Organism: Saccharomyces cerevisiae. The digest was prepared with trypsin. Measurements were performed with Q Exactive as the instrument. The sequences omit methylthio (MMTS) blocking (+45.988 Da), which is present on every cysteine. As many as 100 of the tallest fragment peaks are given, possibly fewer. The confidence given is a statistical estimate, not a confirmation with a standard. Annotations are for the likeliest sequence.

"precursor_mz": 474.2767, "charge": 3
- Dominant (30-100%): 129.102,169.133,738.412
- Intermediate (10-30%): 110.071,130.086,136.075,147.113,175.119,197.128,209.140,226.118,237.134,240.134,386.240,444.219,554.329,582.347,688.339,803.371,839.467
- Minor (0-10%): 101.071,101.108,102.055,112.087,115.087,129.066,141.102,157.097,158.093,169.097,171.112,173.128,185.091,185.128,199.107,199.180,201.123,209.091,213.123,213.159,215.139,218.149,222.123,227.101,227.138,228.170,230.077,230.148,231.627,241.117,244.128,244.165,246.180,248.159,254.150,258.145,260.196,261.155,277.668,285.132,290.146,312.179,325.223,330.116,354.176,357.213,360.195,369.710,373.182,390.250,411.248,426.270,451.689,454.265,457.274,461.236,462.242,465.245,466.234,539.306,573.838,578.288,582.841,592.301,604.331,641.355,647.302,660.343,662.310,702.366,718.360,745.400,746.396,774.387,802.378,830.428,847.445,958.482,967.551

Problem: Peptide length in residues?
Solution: It contains 14 residues.

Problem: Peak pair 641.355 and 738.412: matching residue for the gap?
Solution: Here the gap is 97.057, a match for proline (P) with its residue mass of 97.053.

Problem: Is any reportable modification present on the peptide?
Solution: Negative.

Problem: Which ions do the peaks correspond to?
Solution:
* 147.113 = y1
* 218.149 = y2
* 386.240 = y4
* 457.274 = y5
* 554.329 = y6
* 277.668 = y6++
* 641.355 = y7
* 738.412 = y8
* 369.710 = y8++
* 839.467 = y9
* 967.551 = y10
* 582.347 = y12++
* 258.145 = b2
* 454.265 = b4
* 129.102 = y1-H2O
* 130.086 = y1-NH3
* 201.123 = y2-NH3
* 312.179 = y7-H2O++
* 240.134 = b2-H2O
* 241.117 = b2-NH3
* 169.097 = b3-H2O++
* 101.108 = a1
* 230.148 = a2
* 426.270 = a4
* 325.223 = int. PVK
* 102.055 = imm. E

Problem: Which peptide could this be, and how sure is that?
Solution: KEPVKTPSPAPAAK
Match confidence: 0.99
Likely interfering peptide: RTDAPFNK (2+), giving y2 261.155, b3 373.182, b4 444.219, b6 688.339, b7 802.378